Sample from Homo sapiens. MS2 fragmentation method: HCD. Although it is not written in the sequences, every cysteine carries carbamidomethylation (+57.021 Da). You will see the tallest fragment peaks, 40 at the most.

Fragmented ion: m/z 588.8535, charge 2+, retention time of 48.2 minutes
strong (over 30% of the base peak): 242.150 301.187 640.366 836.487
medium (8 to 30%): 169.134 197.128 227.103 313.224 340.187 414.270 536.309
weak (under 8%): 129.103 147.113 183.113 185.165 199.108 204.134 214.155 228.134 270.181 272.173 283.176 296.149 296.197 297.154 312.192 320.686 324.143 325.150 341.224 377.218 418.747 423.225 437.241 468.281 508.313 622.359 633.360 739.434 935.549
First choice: AGLVPVPELPGK (confidence 99%)
Modified residues: none | Monoisotopic mass: 1175.6914 Da | Explained intensity: 86% | Protein: Sorting nexin-11 (SNX11, Q9Y5W9) | Location: 74-85 | Stretches of unproven order: A1-L3, P7-E8
Fragment assignments: 242.150 -> b3+ | 640.366 -> y6+ | 836.487 -> y8+ | 301.187 -> y3+ | 197.128 -> int(VP) | 340.187 -> int(PEL) | 536.309 -> int(PVPEL) | 169.134 -> int(VP-CO) | 227.103 -> int(PE) | 414.270 -> y4+ | 214.155 -> a3+ | 283.176 -> y3-H2O+ | 423.225 -> int(PVPE) | 296.197 -> int(VPV) | 270.181 -> int(GLV) | 199.108 -> int(PE-CO) | 129.103 -> y1-H2O+ | 739.434 -> y7+ | 204.134 -> y2+ | 437.241 -> int(PELP) | 622.359 -> y6-H2O+ | 418.747 -> y8++ | 320.686 -> y6++ | 935.549 -> y9+ | 147.113 -> y1+ | 633.360 -> int(PVPELP) | 468.281 -> y9++